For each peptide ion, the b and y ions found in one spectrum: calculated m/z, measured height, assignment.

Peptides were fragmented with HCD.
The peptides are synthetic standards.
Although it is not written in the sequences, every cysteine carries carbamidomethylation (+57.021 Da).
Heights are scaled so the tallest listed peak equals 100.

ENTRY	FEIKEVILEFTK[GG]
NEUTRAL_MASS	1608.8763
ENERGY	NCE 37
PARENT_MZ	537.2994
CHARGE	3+
# m/z	Relative	Annotation
255.140	4	y(3)++
261.156	100	y(1)+
277.118	57	b(2)+
362.203	96	y(2)+
373.708	4	b(6)++
390.202	17	b(3)+
509.272	27	y(3)+
518.297	7	b(4)+
638.314	7	y(4)+
647.340	37	b(5)+
746.408	85	b(6)+
751.398	6	y(5)+
859.492	53	b(7)+
972.576	10	b(8)+
1101.619	5	b(9)+
//

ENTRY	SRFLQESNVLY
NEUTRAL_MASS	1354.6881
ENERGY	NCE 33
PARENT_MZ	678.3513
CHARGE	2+
# m/z	Relative	Annotation
182.081	24	y(1)+
244.140	4	b(2)+
295.165	30	y(2)+
316.679	3	b(5)++
381.201	8	b(6)++
391.209	2	b(3)+
424.717	5	b(7)++
481.738	8	b(8)++
504.293	13	b(4)+
508.277	3	y(4)+
531.272	37	b(9)++
632.352	22	b(5)+
761.394	18	b(6)+
848.426	12	b(7)+
962.469	100	b(8)+
1061.537	73	b(9)+
1174.621	12	b(10)+
//

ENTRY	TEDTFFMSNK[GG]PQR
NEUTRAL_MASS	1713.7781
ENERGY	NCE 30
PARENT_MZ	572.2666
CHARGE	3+
# m/z	Relative	Annotation
175.119	16	y(1)+
200.619	10	y(3)++
231.098	47	b(2)+
303.178	7	y(2)+
321.688	8	y(4)++
378.709	4	y(5)++
400.230	100	y(3)+
422.225	7	y(6)++
447.172	6	b(4)+
487.745	8	y(7)++
561.280	17	y(8)++
594.241	7	b(5)+
634.814	8	y(9)++
642.368	25	y(4)+
685.338	3	y(10)++
741.309	6	b(6)+
742.851	12	y(11)++
756.411	31	y(5)+
843.443	83	y(6)+
974.484	58	y(7)+
1121.552	24	y(8)+
1268.620	4	y(9)+
//

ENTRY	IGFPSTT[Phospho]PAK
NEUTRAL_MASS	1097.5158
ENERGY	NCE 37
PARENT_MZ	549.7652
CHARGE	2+
# m/z	Relative	Annotation
147.113	50	y(1)+
171.113	54	b(2)+
218.150	5	y(2)+
315.203	85	y(3)+
318.181	7	b(3)+
391.178	60	y(7)++
493.223	7	y(9)++
597.264	7	y(5)+
684.296	33	y(6)+
781.349	100	y(7)+
985.439	20	y(9)+
//

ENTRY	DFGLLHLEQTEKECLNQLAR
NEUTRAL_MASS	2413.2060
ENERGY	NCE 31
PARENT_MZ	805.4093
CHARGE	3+
# m/z	Relative	Annotation
175.119	23	y(1)+
246.156	16	y(2)+
263.103	25	b(2)+
320.124	100	b(3)+
359.240	11	y(3)+
433.208	33	b(4)+
437.732	2	y(7)++
487.299	12	y(4)+
527.272	2	b(9)++
546.292	9	b(5)+
566.301	27	y(9)++
577.796	2	b(10)++
601.342	36	y(5)+
630.822	3	y(10)++
681.346	9	y(11)++
683.351	23	b(6)+
706.364	2	b(12)++
714.426	28	y(6)+
745.375	8	y(12)++
770.886	13	b(13)++
796.435	17	b(7)+
809.896	30	y(13)++
850.901	4	b(14)++
866.438	56	y(14)++
874.456	58	y(7)+
925.478	17	b(8)+
934.968	91	y(15)++
991.510	51	y(16)++
1003.499	67	y(8)+
1048.052	5	y(17)++
1076.563	21	y(18)++
1131.594	23	y(9)+
1154.584	5	b(10)+
1260.636	8	y(10)+
1283.627	13	b(11)+
1361.684	5	y(11)+
1489.743	2	y(12)+
1618.785	2	y(13)+
//

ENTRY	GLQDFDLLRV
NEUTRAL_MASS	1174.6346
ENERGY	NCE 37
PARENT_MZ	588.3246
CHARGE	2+
# m/z	Relative	Annotation
118.086	1	y(1)+
171.113	30	b(2)+
274.187	33	y(2)+
299.171	6	b(3)+
387.271	34	y(3)+
414.198	3	b(4)+
500.355	96	y(4)+
529.785	1	b(9)++
615.382	69	y(5)+
762.451	85	y(6)+
877.478	100	y(7)+
1005.536	41	y(8)+
//

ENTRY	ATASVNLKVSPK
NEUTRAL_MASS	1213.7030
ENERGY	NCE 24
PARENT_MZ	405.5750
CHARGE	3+
# m/z	Relative	Annotation
147.113	1	y(1)+
173.092	17	b(2)+
244.166	5	y(2)+
331.198	5	y(3)+
393.248	4	y(7)++
430.266	3	y(4)+
442.782	8	y(8)++
486.298	35	y(9)++
521.816	100	y(10)++
558.361	4	y(5)+
572.340	23	y(11)++
671.445	3	y(6)+
785.488	9	y(7)+
884.556	2	y(8)+
971.588	2	y(9)+
//

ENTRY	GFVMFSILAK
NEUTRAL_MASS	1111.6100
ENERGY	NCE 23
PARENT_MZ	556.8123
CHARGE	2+
# m/z	Relative	Annotation
147.113	3	y(1)+
205.097	49	b(2)+
218.150	7	y(2)+
304.166	52	b(3)+
331.234	4	y(3)+
405.233	4	y(7)++
435.206	8	b(4)+
444.318	3	y(4)+
454.767	34	y(8)++
528.302	3	y(9)++
531.350	17	y(5)+
582.274	4	b(5)+
669.307	1	b(6)+
678.419	67	y(6)+
809.459	100	y(7)+
895.475	2	b(8)+
908.527	54	y(8)+
966.512	1	b(9)+
//

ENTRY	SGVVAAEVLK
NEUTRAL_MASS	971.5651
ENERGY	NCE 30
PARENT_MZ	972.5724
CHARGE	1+
# m/z	Relative	Annotation
147.113	9	y(1)+
244.129	36	b(3)+
260.197	15	y(2)+
343.198	21	b(4)+
359.265	16	y(3)+
414.235	27	b(5)+
485.272	34	b(6)+
488.308	28	y(4)+
559.345	27	y(5)+
614.314	100	b(7)+
630.382	19	y(6)+
713.383	54	b(8)+
//

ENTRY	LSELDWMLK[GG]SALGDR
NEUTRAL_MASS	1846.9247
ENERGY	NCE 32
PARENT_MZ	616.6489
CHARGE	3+
# m/z	Relative	Annotation
175.119	17	y(1)+
201.123	21	b(2)+
330.166	11	b(3)+
347.167	29	y(3)+
430.733	11	y(7)++
460.251	33	y(4)+
487.275	14	y(8)++
531.289	26	y(5)+
552.795	9	y(9)++
558.277	5	b(5)+
618.321	100	y(6)+
645.835	10	y(10)++
759.890	5	y(12)++
824.412	5	y(13)++
860.458	43	y(7)+
867.928	6	y(14)++
875.397	9	b(7)+
973.543	52	y(8)+
1104.583	37	y(9)+
1290.662	7	y(10)+
1405.689	10	y(11)+
//

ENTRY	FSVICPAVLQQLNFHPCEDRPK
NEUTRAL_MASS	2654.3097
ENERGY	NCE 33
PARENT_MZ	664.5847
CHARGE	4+
# m/z	Relative	Annotation
147.113	4	y(1)+
235.108	11	b(2)+
244.166	5	y(2)+
334.176	6	b(3)+
400.267	18	y(3)+
447.260	8	b(4)+
451.213	13	y(7)++
515.294	10	y(4)+
519.743	12	y(8)++
593.277	5	y(9)++
607.291	22	b(5)+
650.299	21	y(10)++
683.683	4	y(17)+++
704.344	5	b(6)+
706.841	35	y(11)++
737.026	3	y(18)+++
770.870	31	y(12)++
775.381	19	b(7)+
804.367	6	y(6)+
834.899	21	y(13)++
874.449	21	b(8)+
891.441	34	y(14)++
901.420	100	y(7)+
940.975	10	y(15)++
1025.020	12	y(17)++
1038.479	22	y(8)+
1185.547	8	y(9)+
1299.590	9	y(10)+
1412.674	5	y(11)+
//